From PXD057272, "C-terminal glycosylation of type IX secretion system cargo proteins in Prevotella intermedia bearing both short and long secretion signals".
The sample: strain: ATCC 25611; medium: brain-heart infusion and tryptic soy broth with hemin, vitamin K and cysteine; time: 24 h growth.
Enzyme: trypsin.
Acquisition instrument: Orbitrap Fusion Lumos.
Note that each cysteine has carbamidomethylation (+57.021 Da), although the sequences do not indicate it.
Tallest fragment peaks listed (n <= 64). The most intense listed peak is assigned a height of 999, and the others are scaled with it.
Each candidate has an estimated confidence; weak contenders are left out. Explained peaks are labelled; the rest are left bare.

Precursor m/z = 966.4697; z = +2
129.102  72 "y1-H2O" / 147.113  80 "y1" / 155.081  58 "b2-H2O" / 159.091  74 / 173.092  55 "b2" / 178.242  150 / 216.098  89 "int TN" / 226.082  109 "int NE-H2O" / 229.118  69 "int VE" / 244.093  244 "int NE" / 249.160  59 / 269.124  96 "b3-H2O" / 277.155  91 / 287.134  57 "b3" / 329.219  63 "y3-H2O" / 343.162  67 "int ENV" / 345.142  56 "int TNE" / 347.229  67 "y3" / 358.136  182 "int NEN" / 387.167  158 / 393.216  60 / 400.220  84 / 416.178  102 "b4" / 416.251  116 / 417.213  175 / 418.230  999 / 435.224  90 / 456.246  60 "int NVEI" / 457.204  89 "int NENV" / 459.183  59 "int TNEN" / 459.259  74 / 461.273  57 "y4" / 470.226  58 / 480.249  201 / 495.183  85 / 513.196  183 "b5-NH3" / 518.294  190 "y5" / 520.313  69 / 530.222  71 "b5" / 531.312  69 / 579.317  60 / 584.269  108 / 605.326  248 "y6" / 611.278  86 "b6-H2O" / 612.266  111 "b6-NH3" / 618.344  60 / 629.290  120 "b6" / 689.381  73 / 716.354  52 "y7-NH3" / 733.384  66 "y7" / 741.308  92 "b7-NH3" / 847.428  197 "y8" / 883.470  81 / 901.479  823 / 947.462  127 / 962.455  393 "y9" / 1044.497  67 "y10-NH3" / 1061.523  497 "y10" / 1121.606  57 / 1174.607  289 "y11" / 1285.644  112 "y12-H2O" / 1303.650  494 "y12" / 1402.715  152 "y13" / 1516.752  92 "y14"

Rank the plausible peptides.
ATNENVEIVDNQSGNTVK
Assignment confidence: confident, 99%

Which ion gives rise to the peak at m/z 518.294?
The ion y5 gives the peak at m/z 518.294; it corresponds to the last 5 residues (GNTVK), charge 1+.

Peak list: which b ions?
b2, b3, b4, b5 and b6.

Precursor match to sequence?
Using the theoretical m/z of 966.4689, one obtains an error of +0.8 ppm.